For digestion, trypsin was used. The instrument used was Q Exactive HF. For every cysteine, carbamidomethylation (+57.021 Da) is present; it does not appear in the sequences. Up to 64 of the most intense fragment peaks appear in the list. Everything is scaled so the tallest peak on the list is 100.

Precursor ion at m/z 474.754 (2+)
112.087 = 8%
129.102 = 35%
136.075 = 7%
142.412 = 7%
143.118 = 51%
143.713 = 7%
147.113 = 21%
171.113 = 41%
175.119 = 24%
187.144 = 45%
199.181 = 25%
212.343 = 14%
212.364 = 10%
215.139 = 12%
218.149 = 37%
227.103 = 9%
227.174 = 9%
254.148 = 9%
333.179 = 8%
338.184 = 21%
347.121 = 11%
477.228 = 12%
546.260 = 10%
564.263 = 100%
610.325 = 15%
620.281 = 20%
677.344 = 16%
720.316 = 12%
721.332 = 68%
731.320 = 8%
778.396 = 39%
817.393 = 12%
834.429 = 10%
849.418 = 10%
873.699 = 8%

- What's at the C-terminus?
  K (lysine).

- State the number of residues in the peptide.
  Number of residues: 10.

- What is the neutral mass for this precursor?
  That works out to 947.493 Da: (m/z − 1.00728) × 2.

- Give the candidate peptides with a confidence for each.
  VATISGSDAK
Probability: 0.99

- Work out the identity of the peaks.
  m/z 129.102: y1-H2O
m/z 143.118: a2
m/z 147.113: y1
m/z 171.113: b2
m/z 187.144: TI-CO internal
m/z 215.139: TI internal
m/z 218.149: y2
m/z 254.148: b3-H2O
m/z 333.179: y3
m/z 347.121: SGSD internal
m/z 477.228: y5
m/z 546.260: y6-H2O
m/z 564.263: y6
m/z 677.344: y7
m/z 778.396: y8
m/z 849.418: y9

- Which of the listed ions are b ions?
  b2.

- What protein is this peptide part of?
  Protein HemX (hemX, P09127, Escherichia coli), residues 122 to 131.

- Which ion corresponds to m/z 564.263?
  The ion y6 gives the peak at m/z 564.263; it corresponds to the last 6 residues (SGSDAK), charge 1+.